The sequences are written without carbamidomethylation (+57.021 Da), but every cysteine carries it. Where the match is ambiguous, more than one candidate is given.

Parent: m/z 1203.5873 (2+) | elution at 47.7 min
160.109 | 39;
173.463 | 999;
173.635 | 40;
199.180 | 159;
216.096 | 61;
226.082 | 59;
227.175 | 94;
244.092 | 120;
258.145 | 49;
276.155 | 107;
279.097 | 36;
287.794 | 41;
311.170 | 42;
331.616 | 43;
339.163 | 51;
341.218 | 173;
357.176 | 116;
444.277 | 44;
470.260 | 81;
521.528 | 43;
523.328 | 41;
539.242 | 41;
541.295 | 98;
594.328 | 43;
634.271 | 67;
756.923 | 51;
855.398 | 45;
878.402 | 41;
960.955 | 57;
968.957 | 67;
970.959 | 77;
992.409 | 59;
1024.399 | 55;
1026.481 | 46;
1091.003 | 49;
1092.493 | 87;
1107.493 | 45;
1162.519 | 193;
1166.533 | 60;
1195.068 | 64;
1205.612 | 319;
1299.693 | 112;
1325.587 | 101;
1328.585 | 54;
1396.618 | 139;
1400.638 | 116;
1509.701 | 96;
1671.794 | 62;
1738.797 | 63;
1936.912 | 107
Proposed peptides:
1. IINEPTASALAYGLDKDENDEK: 0.99
PTMs: none
Elemental formula: C103H164N26O40
Theoretical neutral mass: 2405.1598 Da
Precursor error: +0.1 ppm
Backbone bonds with an ion: 11 of 21
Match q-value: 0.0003
Observed mass: 2405.160 Da
Residues whose order the peaks leave open: P5-T6, A7-A9, G13-L14, D15-D17, E18-D20, E21-K22
Fragment ions: a2 199.180; b2 227.175; y2-H2O 258.145; y2 276.155; int(INE-H2O) 339.163; b3 341.218; int(INE) 357.176; b4 470.260; int(PTASAL) 541.295; y5 634.271; y18++ 968.957; y8 992.409; y10 1162.519; precursor-NH3++ 1195.068; y11 1325.587; y12 1396.618; y13 1509.701; y16 1738.797; y18 1936.912

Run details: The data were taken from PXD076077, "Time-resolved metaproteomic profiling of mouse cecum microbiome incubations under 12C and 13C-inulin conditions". Proteolysis was carried out with trypsin. Instrument used: Orbitrap Fusion. Fragmentation used: HCD.